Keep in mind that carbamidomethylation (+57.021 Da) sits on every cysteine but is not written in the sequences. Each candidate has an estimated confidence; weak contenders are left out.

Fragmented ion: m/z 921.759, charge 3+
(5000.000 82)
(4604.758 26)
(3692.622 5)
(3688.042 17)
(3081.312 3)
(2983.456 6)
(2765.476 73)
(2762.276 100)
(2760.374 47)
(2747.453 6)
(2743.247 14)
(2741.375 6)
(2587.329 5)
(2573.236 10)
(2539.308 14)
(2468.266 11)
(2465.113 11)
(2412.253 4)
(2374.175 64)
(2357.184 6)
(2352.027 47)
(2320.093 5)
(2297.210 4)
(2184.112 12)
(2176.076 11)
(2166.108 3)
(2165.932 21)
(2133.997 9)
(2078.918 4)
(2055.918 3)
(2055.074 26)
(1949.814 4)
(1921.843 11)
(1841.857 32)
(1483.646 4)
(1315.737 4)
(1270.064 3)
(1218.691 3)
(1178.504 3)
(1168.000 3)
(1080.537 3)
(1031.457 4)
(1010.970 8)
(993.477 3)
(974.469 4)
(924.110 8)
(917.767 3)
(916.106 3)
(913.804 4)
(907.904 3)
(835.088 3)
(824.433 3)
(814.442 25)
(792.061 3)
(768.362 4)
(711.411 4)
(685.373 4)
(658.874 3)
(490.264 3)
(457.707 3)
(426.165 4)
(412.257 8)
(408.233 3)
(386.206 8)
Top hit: ANLIWSTYLHDTDDGSCPINIDSR - 90%
Modified residues: only the fixed ones
Chemical formula: C118H179N33O42S
Bond coverage: 8 of 23
Residues the ladder does not order: A1-L3, T7-Y8, L9-S16, P18-N20, I21-R24
Assigned peaks:
m/z 412.257: b4+
m/z 490.264: y4+
m/z 685.373: b6+
m/z 814.442: y7+
m/z 907.904: y16++
m/z 974.469: y8+
m/z 1031.457: y18-NH3++
m/z 1168.000: y20-NH3++
m/z 2078.918: y18+
m/z 2165.932: y19+
m/z 2352.027: y20+
m/z 2465.113: y21+

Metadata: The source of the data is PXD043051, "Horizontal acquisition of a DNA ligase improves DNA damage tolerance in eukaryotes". This one is from Adineta vaga. The proteins had been digested by trypsin. The data come from timsTOF Pro.